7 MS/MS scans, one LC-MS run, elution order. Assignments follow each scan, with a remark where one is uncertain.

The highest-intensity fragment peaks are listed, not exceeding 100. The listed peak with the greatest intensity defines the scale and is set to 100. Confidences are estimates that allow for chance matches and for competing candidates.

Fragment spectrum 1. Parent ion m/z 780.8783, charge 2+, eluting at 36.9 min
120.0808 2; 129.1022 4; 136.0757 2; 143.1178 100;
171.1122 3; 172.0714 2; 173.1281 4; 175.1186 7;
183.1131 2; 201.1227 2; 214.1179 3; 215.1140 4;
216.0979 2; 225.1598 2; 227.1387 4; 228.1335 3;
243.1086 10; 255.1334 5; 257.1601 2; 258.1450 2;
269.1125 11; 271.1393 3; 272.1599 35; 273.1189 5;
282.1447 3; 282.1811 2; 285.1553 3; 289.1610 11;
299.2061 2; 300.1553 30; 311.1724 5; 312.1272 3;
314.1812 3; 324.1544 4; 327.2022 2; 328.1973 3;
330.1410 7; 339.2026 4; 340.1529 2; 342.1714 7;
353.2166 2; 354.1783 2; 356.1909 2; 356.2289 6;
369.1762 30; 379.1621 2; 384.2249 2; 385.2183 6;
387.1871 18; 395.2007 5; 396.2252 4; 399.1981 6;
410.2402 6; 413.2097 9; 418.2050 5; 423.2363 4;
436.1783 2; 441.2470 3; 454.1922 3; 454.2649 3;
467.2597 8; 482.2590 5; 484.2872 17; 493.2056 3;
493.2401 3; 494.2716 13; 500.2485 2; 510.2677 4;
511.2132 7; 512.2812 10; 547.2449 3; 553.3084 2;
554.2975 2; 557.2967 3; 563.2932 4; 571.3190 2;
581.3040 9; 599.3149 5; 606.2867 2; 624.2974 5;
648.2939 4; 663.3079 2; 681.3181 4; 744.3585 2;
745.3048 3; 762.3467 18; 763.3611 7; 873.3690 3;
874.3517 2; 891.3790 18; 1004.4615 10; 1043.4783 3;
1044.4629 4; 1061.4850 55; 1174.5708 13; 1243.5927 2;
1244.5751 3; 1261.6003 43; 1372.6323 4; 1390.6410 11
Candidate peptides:
1. [+57.0215]-LESIGLENTEENR [0.75]
Precursor neutral mass: 1559.742 Da
Annotated peaks: 143.1178 a1, 171.1122 b1, 173.1281 internal SI-CO, 175.1186 y1, 183.1131 internal SI-H2O, 201.1227 internal SI, 216.0979 internal NT, 258.1450 internal SIG, 272.1599 a2, 282.1447 b2-H2O, 289.1610 y2, 300.1553 b2, 369.1762 b3-H2O, 387.1871 b3, 418.2050 y3, 482.2590 b4-H2O, 547.2449 y4, 557.2967 b5, 648.2939 y5, 745.3048 y6-NH3, 873.3690 y7-H2O, 874.3517 y7-NH3, 891.3790 y7, 1004.4615 y8, 1043.4783 y9-H2O, 1044.4629 y9-NH3, 1061.4850 y9, 1174.5708 y10, 1243.5927 y11-H2O, 1244.5751 y11-NH3, 1261.6003 y11, 1372.6323 y12-H2O, 1390.6410 y12

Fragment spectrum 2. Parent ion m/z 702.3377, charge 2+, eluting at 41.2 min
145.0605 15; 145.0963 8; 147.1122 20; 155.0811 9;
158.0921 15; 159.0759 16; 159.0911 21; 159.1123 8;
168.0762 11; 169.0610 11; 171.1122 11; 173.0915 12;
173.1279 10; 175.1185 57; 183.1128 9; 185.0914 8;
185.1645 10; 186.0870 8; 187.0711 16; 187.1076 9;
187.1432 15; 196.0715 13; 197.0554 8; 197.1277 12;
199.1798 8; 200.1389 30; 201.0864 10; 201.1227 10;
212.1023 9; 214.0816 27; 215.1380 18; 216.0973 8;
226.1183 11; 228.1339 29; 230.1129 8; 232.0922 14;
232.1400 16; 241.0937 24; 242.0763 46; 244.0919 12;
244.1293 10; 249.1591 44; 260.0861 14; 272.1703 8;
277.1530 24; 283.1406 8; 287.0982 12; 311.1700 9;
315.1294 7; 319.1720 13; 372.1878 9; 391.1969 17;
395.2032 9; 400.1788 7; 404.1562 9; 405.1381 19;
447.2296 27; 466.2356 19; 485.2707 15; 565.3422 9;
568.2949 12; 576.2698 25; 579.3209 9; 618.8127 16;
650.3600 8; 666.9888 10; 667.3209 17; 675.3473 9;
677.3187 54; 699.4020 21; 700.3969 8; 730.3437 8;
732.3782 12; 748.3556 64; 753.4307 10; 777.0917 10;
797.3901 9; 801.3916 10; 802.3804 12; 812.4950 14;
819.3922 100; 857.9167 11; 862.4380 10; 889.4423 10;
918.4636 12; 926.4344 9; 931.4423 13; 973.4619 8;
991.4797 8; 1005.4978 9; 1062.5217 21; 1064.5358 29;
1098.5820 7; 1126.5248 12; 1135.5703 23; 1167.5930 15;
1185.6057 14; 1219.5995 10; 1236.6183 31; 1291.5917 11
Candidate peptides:
1. LYAEEM[+15.9949]ALAYGR at M+1 [0.90]
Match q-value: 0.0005
Protein: NAD-dependent epimerase/dehydratase domain-containing protein (PTTT1_LOCUS29762, A0A8J9TFB8)
Precursor neutral mass: 1402.661 Da (M+1 peak)
Annotated peaks: 158.0921 y1-NH3, 175.1185 y1, 232.1400 y2, 249.1591 a2, 277.1530 b2, 395.2032 y3, 466.2356 y4, 579.3209 y5, 650.3600 y6, 797.3901 y7, 862.4380 y8-CH4SO, 926.4344 y8, 991.4797 y9-CH4SO, 1062.5217 y10-CH4SO, 1126.5248 y10

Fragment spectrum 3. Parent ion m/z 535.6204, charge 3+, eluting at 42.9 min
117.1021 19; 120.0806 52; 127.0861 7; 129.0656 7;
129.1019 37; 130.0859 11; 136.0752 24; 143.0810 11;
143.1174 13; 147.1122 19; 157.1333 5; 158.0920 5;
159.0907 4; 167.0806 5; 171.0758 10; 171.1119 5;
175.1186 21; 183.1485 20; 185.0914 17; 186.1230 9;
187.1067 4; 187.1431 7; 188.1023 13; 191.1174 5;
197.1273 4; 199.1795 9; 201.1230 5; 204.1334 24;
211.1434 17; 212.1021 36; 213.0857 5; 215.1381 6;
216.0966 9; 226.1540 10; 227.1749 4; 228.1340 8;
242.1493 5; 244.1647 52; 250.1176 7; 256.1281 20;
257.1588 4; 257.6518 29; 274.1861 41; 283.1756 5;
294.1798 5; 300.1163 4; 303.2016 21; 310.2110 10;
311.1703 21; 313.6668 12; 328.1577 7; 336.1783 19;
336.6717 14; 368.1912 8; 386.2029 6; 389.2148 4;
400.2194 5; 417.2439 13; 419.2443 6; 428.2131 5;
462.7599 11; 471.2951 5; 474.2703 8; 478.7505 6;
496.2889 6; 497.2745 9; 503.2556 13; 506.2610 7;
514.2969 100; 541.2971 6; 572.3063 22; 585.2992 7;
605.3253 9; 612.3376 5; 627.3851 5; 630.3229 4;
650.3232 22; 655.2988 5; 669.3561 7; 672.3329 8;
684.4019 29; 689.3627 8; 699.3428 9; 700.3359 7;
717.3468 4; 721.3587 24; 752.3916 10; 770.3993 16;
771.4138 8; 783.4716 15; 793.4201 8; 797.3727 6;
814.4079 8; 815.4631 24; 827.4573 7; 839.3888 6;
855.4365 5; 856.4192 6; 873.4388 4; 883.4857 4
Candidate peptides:
1. KPSDIAGTLAFNDVR at M+1 [0.99]
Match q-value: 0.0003
Protein: ABC transporter (PHATRDRAFT_21548, B7G341)
Precursor neutral mass: 1603.839 Da (M+1 peak)
Annotated peaks: 120.0806 imm F, 158.0920 y1-NH3, 175.1186 y1, 226.1540 b2, 257.1588 y2-NH3, 274.1861 y2, 389.2148 y3, 400.2194 a4, 428.2131 b4, 503.2556 y4, 541.2971 b5, 612.3376 b6, 650.3232 y5, 669.3561 b7, 721.3587 y6, 752.3916 b8-H2O, 770.3993 b8, 883.4857 b9

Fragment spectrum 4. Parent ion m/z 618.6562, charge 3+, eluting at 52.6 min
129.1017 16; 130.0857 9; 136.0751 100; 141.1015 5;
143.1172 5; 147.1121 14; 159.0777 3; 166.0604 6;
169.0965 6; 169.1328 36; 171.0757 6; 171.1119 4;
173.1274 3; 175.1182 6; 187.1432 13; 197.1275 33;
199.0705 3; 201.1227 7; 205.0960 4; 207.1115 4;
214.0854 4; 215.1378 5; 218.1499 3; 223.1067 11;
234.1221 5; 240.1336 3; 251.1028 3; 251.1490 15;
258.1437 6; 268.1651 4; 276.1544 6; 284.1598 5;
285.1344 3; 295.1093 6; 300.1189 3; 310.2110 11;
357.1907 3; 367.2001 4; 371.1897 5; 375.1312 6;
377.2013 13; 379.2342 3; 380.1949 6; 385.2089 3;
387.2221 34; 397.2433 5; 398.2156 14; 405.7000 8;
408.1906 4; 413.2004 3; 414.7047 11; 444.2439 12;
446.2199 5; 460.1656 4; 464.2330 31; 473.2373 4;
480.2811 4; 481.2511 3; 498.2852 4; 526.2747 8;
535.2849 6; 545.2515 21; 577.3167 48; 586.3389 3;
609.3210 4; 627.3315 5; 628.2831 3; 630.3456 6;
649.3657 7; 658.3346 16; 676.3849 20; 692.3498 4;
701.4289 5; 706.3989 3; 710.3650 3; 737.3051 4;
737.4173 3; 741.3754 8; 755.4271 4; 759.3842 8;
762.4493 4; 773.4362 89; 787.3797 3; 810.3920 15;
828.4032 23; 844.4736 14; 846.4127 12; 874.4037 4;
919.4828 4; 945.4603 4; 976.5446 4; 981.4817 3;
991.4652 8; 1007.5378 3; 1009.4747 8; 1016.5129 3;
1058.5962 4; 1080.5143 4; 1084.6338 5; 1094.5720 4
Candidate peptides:
1. IHFM[+15.9949]LTSYAPVISTEK at M+1 [0.99]
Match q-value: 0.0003
Protein: Tubulin alpha chain (Q5G916)
Precursor neutral mass: 1852.947 Da (M+1 peak)
Annotated peaks: 129.1017 y1-H2O, 130.0857 y1-NH3, 136.0751 imm Y, 141.1015 internal AP-CO, 147.1121 y1, 169.0965 internal AP, 169.1328 internal PV-CO, 173.1274 internal IS-CO, 187.1432 internal LT-CO, 197.1275 internal PV, 201.1227 internal IS, 215.1378 internal LT, 223.1067 internal SY-CO, 251.1028 internal SY, 251.1490 b2, 258.1437 y2-H2O, 268.1651 internal APV, 276.1544 y2, 285.1344 internal HF, 295.1093 internal FM[+15.9949], 310.2110 internal PVI, 371.1897 b6-H2O++, 377.2013 y3, 380.1949 b6++, 387.2221 y7++, 397.2433 internal PVIS, 398.2156 b3, 408.1906 internal FM[+15.9949]L, 414.7047 b7-H2O++, 446.2199 y4-H2O, 464.2330 y4, 481.2511 b4-CH4SO, 545.2515 b4, 577.3167 y5, 627.3315 internal PVISTE, 658.3346 b5, 676.3849 y6, 741.3754 b6-H2O, 755.4271 y7-H2O, 759.3842 b6, 773.4362 y7, 828.4032 b7-H2O, 844.4736 y8, 846.4127 b7, 981.4817 a8, 991.4652 b8-H2O, 1007.5378 y9, 1009.4747 b8, 1016.5129 b9-CH4SO, 1080.5143 b9, 1094.5720 y10

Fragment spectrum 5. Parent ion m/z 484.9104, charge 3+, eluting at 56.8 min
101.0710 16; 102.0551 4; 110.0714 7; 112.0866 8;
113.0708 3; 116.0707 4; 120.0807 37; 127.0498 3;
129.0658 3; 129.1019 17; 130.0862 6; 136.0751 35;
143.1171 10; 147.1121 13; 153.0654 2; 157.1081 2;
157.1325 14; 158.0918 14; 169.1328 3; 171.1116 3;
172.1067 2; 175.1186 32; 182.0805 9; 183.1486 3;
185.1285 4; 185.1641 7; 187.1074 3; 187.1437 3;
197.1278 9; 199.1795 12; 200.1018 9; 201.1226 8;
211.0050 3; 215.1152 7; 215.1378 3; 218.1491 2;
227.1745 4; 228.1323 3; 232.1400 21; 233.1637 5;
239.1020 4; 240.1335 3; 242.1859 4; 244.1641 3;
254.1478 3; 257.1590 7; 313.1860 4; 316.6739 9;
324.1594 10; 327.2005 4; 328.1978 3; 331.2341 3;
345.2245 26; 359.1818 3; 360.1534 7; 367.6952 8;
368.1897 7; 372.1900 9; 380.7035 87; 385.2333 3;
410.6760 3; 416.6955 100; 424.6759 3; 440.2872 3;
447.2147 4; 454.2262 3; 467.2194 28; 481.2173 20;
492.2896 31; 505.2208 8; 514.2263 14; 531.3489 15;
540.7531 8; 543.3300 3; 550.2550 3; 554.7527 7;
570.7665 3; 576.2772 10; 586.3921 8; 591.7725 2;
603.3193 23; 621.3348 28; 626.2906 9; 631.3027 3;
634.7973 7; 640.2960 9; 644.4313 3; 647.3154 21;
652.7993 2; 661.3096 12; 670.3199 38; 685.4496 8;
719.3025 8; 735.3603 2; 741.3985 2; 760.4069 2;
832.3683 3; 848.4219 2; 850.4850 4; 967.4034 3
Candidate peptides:
1. IAQIPVGDEFLGR and a calcium ion in place of two protons (+37.947 Da), position not fixed by the fragments [0.90]
Protein: ATP synthase subunit alpha, chloroplastic (atpA, A0T0F1)
Precursor neutral mass: 1451.709 Da
Annotated peaks: 101.0710 imm Q, 102.0551 imm E, 112.0866 imm R-NH3, 120.0807 imm F, 157.1081 y1-H2O, 157.1325 a2, 158.0918 y1-NH3, 175.1186 y1, 185.1285 b2, 215.1152 y2-NH3, 232.1400 y2, 254.1478 internal PVG, 313.1860 b3, 328.1978 y3-NH3, 345.2245 y3, 447.2147 y12+++, 492.2896 y4, 505.2208 y9-H2O++, 514.2263 y9++, 570.7665 y10++, 603.3193 y5-H2O, 621.3348 y5, 626.2906 y11-NH3++, 634.7973 y11++, 661.3096 y12-H2O++, 670.3199 y12++

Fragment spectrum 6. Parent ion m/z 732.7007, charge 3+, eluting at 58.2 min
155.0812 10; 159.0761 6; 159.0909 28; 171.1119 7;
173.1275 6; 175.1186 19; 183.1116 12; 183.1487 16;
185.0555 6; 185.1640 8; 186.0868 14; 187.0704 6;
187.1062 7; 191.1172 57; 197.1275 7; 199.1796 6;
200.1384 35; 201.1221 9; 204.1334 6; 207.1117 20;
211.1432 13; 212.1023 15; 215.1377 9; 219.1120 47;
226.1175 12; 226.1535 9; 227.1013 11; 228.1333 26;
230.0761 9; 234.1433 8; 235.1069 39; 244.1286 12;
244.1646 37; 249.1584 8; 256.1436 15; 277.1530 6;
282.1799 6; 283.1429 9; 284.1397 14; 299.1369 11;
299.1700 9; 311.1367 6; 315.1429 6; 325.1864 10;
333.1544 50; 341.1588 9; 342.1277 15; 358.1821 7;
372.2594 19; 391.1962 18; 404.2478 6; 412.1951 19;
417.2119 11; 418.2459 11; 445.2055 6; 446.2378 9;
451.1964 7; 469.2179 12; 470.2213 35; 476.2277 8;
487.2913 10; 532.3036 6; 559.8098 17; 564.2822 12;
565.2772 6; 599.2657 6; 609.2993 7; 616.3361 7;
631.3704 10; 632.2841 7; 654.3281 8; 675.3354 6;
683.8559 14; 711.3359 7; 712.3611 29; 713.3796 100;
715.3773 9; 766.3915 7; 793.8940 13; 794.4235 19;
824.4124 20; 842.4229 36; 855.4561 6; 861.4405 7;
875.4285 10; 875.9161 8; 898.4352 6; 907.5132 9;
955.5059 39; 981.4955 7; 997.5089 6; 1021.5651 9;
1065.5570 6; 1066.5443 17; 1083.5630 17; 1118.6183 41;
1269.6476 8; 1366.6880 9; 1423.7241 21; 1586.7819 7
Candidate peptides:
1. FANLYYGPWQIEPEDKPK at M+1 [0.99]
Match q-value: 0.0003
Protein: Glutathione reductase (Gsr_2, B7FZC3)
Precursor neutral mass: 2195.080 Da (M+1 peak)
Annotated peaks: 155.0812 internal GP, 159.0909 imm W, 186.0868 internal AN, 191.1172 a2, 200.1384 internal NL-CO, 219.1120 b2, 226.1535 y2-H2O, 227.1013 internal EP, 228.1333 internal NL, 244.1286 internal DK, 244.1646 y2, 249.1584 internal LY-CO, 256.1436 internal PW-CO, 277.1530 internal LY, 284.1397 internal PW, 299.1700 internal ANL, 315.1429 b3-H2O, 333.1544 b3, 341.1588 internal GPW, 342.1277 internal PED, 372.2594 y3, 391.1962 internal NLY, 412.1951 internal PWQ, 418.2459 a4, 446.2378 b4, 469.2179 internal GPWQ, 470.2213 internal PEDK, 609.2993 b5, 675.3354 y11-NH3++, 683.8559 y11++, 712.3611 y12++, 713.3796 y6, 793.8940 y13++, 824.4124 y7-H2O, 842.4229 y7, 875.4285 y14++, 955.5059 y8, 1065.5570 y9-H2O, 1066.5443 y9-NH3, 1083.5630 y9, 1269.6476 y10, 1366.6880 y11, 1423.7241 y12, 1586.7819 y13

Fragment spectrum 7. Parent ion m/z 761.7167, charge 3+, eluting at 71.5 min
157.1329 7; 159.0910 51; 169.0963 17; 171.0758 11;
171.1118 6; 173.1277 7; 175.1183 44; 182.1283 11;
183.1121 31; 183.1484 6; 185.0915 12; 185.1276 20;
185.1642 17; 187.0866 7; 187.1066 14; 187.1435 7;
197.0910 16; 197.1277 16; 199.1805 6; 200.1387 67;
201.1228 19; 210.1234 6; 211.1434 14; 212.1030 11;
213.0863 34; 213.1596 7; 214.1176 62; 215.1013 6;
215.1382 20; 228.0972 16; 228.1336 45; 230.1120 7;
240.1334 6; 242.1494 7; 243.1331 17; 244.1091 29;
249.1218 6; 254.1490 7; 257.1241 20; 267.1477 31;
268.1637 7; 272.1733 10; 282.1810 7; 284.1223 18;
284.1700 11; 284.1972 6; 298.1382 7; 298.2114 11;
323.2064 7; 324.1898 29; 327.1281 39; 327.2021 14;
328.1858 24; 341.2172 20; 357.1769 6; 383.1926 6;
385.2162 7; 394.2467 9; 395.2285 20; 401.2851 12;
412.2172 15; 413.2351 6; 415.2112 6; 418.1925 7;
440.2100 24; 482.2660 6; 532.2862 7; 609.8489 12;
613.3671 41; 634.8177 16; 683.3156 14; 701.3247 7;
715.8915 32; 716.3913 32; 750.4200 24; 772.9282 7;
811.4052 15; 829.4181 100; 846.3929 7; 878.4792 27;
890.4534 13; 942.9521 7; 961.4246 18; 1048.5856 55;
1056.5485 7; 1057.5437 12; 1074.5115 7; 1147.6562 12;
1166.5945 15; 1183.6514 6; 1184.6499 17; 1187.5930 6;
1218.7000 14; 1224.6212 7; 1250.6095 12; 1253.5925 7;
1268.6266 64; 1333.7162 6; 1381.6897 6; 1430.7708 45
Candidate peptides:
1. VNLEAMGWLPDNLPAEFTHK at M+1 [0.90]
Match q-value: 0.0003
Protein: RmlD-like substrate binding domain-containing protein (PHATRDRAFT_23281, B7GAV2)
Precursor neutral mass: 2282.128 Da (M+1 peak)
Annotated peaks: 159.0910 imm W, 197.0910 b2-NH3, 214.1176 b2, 267.1477 y2-NH3, 282.1810 internal LPA, 284.1700 y2, 298.1382 internal PAE, 327.1281 internal PDN, 327.2021 b3, 357.1769 internal NLE, 385.2162 y3, 415.2112 y7++, 440.2100 internal LPDN, 532.2862 y4, 634.8177 y11++, 683.3156 internal PAEFTH, 811.4052 y7-H2O, 829.4181 y7, 1056.5485 y9, 1057.5437 y9 isotope, 1250.6095 y11-H2O, 1268.6266 y11, 1381.6897 y12

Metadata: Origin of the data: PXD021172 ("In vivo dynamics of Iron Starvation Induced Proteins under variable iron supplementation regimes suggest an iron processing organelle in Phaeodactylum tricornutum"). The sample originates from Phaeodactylum tricornutum. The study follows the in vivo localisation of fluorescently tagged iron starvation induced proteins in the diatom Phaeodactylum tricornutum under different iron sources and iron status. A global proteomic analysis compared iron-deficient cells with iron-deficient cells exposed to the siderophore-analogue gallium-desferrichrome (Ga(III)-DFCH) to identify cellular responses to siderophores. Recorded for this sample: material: cells. Digested with trypsin. The data come from Q Exactive Plus.